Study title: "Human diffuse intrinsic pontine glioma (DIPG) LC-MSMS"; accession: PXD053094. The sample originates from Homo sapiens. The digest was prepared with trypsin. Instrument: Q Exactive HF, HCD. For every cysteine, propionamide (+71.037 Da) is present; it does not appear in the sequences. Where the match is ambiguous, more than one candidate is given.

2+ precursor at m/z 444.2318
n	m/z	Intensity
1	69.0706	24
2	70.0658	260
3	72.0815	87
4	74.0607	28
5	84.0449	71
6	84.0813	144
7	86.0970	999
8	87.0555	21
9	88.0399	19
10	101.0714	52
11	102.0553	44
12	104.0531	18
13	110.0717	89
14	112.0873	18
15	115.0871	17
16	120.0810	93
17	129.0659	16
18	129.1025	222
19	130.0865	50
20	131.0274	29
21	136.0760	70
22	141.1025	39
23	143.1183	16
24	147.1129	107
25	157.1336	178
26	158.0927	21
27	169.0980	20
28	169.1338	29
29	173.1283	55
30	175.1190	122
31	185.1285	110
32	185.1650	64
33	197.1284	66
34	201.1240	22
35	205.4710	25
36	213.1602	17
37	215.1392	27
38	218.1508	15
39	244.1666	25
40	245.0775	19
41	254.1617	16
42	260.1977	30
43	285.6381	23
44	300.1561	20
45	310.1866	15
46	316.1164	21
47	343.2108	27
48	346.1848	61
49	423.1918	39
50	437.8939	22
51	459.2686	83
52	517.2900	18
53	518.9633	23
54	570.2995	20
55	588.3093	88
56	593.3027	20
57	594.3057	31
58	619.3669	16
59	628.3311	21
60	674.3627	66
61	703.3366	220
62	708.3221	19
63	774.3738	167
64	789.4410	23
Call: IADELGNR
Chance of being right: 0.99
Other possibilities: nothing close
PTMs: none
Chemical formula: C36H62N12O14
Mass error: -2.0 ppm
Protein: ZZ-type zinc finger-containing protein 3 (ZZZ3, Q8IYH5)
Location: 683-690
Protein's organism: Homo sapiens
Order taken from the database: G6-N7
Peak annotations: 84.0449 [imm. E-H2O], 86.0970 [imm. L/I], 87.0555 [imm. N], 88.0399 [imm. D], 102.0553 [imm. E], 112.0873 [imm. R-NH3], 157.1336 [a(2)], 158.0927 [y(1)-NH3], 175.1190 [y(1)], 185.1285 [b(2)], 245.0775 [int. DE], 300.1561 [b(3)], 316.1164 [int. ADE], 346.1848 [y(3)], 459.2686 [y(4)], 570.2995 [y(5)-H2O], 588.3093 [y(5)], 703.3366 [y(6)], 774.3738 [y(7)]